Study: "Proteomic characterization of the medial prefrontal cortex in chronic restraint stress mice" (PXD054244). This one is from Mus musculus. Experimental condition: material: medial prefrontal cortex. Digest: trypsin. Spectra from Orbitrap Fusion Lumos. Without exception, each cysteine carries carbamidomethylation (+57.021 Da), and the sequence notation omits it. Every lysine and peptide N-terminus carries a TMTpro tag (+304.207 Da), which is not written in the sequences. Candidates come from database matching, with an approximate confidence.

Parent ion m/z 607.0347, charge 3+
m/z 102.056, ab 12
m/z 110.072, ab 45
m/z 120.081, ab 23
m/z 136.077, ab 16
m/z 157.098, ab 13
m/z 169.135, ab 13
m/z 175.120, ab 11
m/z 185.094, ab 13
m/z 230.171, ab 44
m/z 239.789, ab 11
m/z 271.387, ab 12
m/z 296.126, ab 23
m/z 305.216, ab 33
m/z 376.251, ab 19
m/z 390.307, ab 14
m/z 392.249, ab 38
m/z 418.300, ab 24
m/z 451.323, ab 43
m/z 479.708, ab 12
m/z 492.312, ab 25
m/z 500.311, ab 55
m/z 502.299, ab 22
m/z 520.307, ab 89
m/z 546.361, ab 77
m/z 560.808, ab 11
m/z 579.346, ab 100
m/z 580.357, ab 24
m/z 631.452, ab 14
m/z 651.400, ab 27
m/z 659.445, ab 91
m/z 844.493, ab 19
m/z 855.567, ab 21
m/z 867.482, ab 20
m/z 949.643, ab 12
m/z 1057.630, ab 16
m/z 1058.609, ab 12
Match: IQLPVPSEAEK
Reliability: confident
Could also be: none close
Modifications: only the fixed ones
Error: +4.1 ppm
Share of listed intensity explained: 38%
Cleavages seen: 8 of 10
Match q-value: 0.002
Neutral mass: 1818.082 Da
Peak labels: b3 (659.45); b2 (546.36); y1 (451.32); tag ion (305.22); y3 (651.40); b1 (418.30); y2 (580.36); b5 (855.57); y5 (867.48); a1 (390.31); a3 (631.45); imm(E) (102.06)